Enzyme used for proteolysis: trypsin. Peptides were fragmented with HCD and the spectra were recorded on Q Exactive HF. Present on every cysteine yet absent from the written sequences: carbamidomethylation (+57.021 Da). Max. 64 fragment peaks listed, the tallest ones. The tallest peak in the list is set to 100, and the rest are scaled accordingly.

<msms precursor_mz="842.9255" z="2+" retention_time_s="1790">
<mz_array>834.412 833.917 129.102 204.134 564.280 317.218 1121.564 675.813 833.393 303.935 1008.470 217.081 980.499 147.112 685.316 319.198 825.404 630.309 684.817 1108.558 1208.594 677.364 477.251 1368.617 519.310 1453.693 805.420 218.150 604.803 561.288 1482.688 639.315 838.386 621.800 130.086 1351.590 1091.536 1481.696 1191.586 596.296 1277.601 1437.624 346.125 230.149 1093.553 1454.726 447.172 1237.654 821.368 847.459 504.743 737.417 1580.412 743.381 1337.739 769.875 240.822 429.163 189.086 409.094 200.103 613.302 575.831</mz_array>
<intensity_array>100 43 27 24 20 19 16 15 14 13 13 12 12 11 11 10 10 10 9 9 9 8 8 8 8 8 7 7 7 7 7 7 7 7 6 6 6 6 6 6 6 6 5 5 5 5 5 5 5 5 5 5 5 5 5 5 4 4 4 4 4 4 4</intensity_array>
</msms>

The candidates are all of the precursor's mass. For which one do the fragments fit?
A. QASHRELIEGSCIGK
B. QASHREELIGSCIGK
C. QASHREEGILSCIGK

Candidate C. Matched b and y ions by option: 15 for A, 17 for B and 20 for C.

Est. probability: 99%
Peak identities: y(1)+ (147.112); y(2)+ (204.134); y(3)+ (317.218); y(4)+ (477.251); y(5)+ (564.280); y(6)+ (677.364); y(8)+ (847.459); y(13)++ (743.381); b(2)+ (200.103); b(7)+ (838.386); b(9)+ (1008.470); b(9)++ (504.743); b(10)+ (1121.564); b(10)++ (561.288); b(11)+ (1208.594); b(11)++ (604.803); b(12)+ (1368.617); b(12)++ (684.817); b(13)+ (1481.696); b(14)++ (769.875); y(1)-H2O+ (129.102); y(1)-NH3+ (130.086); b(7)-NH3+ (821.368); b(11)-NH3+ (1191.586); b(11)-NH3++ (596.296); b(12)-NH3+ (1351.590); b(12)-H2O++ (675.813); parent-H2O++ (833.917); parent-NH3++ (834.412); b(12)++ 13C (685.316); b(13)+ 13C (1482.688)